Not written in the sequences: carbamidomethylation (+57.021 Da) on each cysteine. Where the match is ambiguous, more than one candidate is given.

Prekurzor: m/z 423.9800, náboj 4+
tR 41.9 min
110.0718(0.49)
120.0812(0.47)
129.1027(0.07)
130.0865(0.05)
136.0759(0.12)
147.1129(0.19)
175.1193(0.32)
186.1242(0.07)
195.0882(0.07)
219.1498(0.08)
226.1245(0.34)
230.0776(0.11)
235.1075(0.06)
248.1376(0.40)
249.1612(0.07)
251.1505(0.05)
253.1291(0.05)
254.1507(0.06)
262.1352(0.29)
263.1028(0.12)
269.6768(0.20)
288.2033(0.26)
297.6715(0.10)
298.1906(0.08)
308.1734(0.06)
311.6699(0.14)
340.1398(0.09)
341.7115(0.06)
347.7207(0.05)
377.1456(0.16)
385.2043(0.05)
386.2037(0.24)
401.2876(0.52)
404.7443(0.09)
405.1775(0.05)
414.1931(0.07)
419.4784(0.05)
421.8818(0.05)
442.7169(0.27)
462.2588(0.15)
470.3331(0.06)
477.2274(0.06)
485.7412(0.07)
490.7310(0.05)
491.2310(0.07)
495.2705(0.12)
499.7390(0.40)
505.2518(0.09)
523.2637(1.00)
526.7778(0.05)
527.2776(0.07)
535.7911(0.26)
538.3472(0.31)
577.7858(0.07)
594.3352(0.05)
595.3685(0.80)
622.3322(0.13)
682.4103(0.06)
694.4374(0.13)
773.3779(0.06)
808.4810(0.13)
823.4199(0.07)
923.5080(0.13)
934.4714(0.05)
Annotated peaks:
y1: 175.1193
y2: 288.2033
y3: 401.2876
y4: 538.3472
y4++: 269.6768
y5: 595.3685
y5++: 298.1906
y6: 694.4374
y6++: 347.7207
y7: 808.4810
y7++: 404.7443
y8: 923.5080
y8++: 462.2588
y9++: 535.7911
y9-NH3++: 527.2776
b2-H2O: 254.1507
b8-H2O++: 491.2310
precursor-H2O++++: 419.4784
int GH: 195.0882
int DN: 230.0776
int FD-CO: 235.1075
int HL: 251.1505
int FD: 263.1028
int GHL: 308.1734
int FDN: 377.1456
Imm-H: 110.0718
Imm-F: 120.0812
Suggested sequence: [Acetyl]-TKDHVFDNVGHLIR - probable, 90%
Mods: acetylation on the N-terminus | Elemental formula: C75H117N23O22 | Mass error: +9.8 ppm | Share of listed intensity explained: 50% | Bonds covered: 9 of 13 | Protein match: SHC-transforming protein 4 (SHC4, Q6S5L8) | Residues: 582-595 | Neutral mass: 1691.891 Da

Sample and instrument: Sample origin: Homo sapiens. Digestion protease: trypsin. The fragmentation method was HCD.